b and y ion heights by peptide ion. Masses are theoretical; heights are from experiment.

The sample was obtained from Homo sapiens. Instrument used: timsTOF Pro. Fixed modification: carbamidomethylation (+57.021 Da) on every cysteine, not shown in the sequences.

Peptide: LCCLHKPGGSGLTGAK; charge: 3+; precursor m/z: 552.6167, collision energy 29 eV
274.122 20 b2
275.171 44 y3
376.219 65 y4
406.699 27 b6++
422.730 100 y10++
434.153 96 b3
455.225 42 b7++
486.777 99 y11++
489.303 49 y5
546.325 30 y6
547.237 19 b4
555.307 47 y12++
611.849 35 y13++
633.357 27 y7
684.296 36 b5
690.378 6 y8
691.864 69 y14++
719.850 6 b14++
747.400 25 y9
771.879 47 y15++
812.391 15 b6
844.452 95 y10
972.547 19 y11

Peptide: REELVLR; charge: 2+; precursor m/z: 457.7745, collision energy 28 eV
286.151 84 b2
288.203 39 y2
387.271 34 y3
415.194 100 b3
500.355 47 y4
528.278 99 b4
627.346 88 b5
629.398 97 y5
740.430 41 b6
758.441 43 y6

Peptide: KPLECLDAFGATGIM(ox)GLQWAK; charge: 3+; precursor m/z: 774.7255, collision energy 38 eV
339.239 95 b3
404.229 77 y3
468.282 79 b4
481.760 47 y8++
532.288 100 y4
560.795 71 y10++
566.279 95 b10++
601.797 92 b11++
628.312 37 b5
702.393 85 y6
849.429 52 y7
856.423 74 b7
927.460 42 b8
962.513 65 y8
1019.534 39 y9
1120.582 18 y10
1131.550 37 b10
1202.587 85 b11
1248.641 60 y12
1303.635 53 b12

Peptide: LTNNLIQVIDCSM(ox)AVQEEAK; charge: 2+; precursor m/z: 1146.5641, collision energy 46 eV
347.193 81 y3
443.225 38 b4
476.235 57 y4
556.309 69 b5
604.294 100 y5
669.393 66 b6
703.362 79 y6
774.399 80 y7
797.452 25 b7
896.520 9 b8
921.435 9 y8
1008.467 38 y9
1009.604 69 b9
1124.631 39 b10
1168.497 22 y10
1283.524 21 y11
1371.694 63 b12
1396.608 50 y12
1495.677 39 y13
1589.766 24 b14

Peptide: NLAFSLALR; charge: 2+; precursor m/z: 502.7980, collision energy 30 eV
228.134 15 b2
288.203 19 y2
299.171 14 b3
359.240 35 y3
472.324 28 y4
559.356 37 y5
706.425 100 y6
777.462 48 y7
890.546 16 y8

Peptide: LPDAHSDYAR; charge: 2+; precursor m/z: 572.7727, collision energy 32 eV
326.171 29 b3
397.208 7 b4
409.219 54 y3
524.246 33 y4
534.267 16 b5
611.278 100 y5
621.299 24 b6
736.326 16 b7
748.337 38 y6
819.374 38 y7
899.389 12 b8
934.401 28 y8
1031.454 13 y9

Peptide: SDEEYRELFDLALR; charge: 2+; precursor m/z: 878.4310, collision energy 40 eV
332.109 75 b3
461.151 53 b4
472.324 91 y4
587.351 100 y5
976.546 60 y8
1022.443 85 b8

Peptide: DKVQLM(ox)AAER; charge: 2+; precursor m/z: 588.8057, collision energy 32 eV
244.129 35 b2
304.162 54 y2
343.198 100 b3
375.199 51 y3
446.236 49 y4
471.256 99 b4
584.340 53 b5
593.271 49 y5
706.355 64 y6
834.414 69 y7
933.482 56 y8